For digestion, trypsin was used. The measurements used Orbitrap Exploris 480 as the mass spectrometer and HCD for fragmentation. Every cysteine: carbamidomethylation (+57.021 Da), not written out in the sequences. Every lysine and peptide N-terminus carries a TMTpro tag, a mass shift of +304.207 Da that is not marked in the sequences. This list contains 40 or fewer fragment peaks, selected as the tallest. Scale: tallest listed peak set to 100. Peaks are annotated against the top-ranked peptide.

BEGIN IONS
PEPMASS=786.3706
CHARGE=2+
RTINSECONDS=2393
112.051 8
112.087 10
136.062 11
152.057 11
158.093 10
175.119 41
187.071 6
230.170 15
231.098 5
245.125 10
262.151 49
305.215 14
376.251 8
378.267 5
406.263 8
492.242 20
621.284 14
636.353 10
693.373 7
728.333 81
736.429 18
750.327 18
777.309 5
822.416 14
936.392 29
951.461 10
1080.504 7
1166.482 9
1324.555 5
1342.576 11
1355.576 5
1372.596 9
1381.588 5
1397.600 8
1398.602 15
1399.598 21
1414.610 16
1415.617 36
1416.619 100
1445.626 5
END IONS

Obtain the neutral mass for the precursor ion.
From (m/z − 1.00728) × 2 we get 1570.727 Da.

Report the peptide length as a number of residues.
Residue count: 11.

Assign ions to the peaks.
175.119 [y1+ +R], 262.151 [y2+ +S], 492.242 [y4+ +TE], 621.284 [y5+ +E], 750.327 [y6+ +E], 936.392 [y8+ +GE], 1166.482 [y10+ +TE], 406.263 [b1+ +T], 636.353 [b3+ +TE], 693.373 [b4+ +G], 822.416 [b5+ +E], 951.461 [b6+ +E], 1080.504 [b7+ +E], 158.093 [y1-NH3+], 245.125 [y2-NH3+], 378.267 [a1+], 112.087 [Imm-R-NH3], 305.215 [intact tag]

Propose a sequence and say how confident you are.
TTEGEEETESR (99%)

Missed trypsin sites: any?
No, none.